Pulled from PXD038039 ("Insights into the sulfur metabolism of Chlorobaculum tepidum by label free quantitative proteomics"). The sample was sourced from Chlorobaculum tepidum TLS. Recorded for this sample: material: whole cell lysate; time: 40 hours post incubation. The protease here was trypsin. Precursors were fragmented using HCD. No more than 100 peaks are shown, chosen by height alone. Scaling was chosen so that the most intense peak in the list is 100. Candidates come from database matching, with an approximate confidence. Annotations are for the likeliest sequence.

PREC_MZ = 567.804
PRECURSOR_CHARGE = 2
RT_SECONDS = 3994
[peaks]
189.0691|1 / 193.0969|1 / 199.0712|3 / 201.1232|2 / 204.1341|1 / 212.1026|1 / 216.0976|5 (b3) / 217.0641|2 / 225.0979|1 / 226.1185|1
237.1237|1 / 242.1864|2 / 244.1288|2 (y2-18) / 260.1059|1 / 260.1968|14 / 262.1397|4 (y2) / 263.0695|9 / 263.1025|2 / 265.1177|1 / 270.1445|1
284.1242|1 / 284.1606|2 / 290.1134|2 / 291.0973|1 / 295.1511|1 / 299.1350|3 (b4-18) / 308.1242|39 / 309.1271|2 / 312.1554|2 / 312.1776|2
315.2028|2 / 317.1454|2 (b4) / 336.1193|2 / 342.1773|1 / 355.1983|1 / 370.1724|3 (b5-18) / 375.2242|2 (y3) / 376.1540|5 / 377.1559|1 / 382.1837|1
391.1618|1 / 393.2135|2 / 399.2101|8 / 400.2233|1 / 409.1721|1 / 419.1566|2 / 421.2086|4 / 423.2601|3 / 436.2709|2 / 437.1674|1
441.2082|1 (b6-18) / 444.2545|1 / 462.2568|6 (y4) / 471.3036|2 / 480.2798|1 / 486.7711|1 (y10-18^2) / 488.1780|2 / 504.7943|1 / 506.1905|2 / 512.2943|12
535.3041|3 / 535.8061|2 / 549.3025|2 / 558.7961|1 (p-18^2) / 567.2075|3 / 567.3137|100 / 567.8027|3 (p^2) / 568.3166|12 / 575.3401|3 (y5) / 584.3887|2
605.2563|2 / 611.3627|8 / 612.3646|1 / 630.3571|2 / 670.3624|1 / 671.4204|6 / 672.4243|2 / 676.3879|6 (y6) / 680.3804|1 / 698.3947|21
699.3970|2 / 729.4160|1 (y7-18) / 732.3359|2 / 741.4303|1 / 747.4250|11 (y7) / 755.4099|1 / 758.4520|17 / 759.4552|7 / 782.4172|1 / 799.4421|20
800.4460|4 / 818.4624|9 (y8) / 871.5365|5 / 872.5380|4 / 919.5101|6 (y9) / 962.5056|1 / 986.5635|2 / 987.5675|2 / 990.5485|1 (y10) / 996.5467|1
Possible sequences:
1) SGATAATISIDK, probability 99%
Mods: none
Elemental formula: C47H83N13O19
Matched intensity: 15%
Backbone bonds with an ion: 9 of 11
Protein match: Dicarboxylate transport domain-containing protein (CT1721, Q8KBR3)
Measured neutral mass: 1133.593 Da
Order not shown by the fragments: S1-G2, D11-K12